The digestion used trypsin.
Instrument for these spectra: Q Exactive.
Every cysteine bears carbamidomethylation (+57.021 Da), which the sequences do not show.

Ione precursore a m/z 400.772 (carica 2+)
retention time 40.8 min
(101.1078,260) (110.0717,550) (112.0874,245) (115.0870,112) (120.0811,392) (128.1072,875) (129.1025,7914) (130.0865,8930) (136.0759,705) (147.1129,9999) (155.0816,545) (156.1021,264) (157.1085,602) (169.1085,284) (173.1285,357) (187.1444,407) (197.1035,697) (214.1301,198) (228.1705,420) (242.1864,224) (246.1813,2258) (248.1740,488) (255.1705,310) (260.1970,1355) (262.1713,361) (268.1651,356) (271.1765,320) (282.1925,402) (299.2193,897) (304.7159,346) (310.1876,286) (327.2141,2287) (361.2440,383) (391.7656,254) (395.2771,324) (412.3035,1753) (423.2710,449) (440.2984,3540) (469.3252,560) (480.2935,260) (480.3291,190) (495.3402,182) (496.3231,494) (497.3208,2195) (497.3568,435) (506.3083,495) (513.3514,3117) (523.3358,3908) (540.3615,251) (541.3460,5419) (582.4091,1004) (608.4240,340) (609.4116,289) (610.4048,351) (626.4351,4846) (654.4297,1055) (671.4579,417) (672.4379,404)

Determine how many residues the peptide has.
It contains 7 residues.

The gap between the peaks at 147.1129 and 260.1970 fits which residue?
For a gap of 113.0841, the match is leucine or isoleucine (L/I), with residue mass 113.0841.

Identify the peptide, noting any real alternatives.
RGILTLK 98%

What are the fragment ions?
imm(K) = 101.1078; imm(R-NH3) = 112.0874; y_1-H2O+ = 129.1025; y_1-NH3+ = 130.0865; y_1+ = 147.1129; b_2-NH3+ = 197.1035; b_2+ = 214.1301; y_2-H2O+ = 242.1864; y_2+ = 260.1970; b_5-H2O++ = 262.1713; b_5++ = 271.1765; a_3+ = 299.2193; b_3-NH3+ = 310.1876; b_3+ = 327.2141; y_3+ = 361.2440; precursor-H2O++ = 391.7656; a_4+ = 412.3035; b_4-NH3+ = 423.2710; b_4+ = 440.2984; a_5+ = 513.3514; b_5-H2O+ = 523.3358; b_5+ = 541.3460; a_6+ = 626.4351; b_6+ = 654.4297

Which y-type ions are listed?
y1, y2 and y3.

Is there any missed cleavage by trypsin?
Missed cleavage count: 1; located after R1.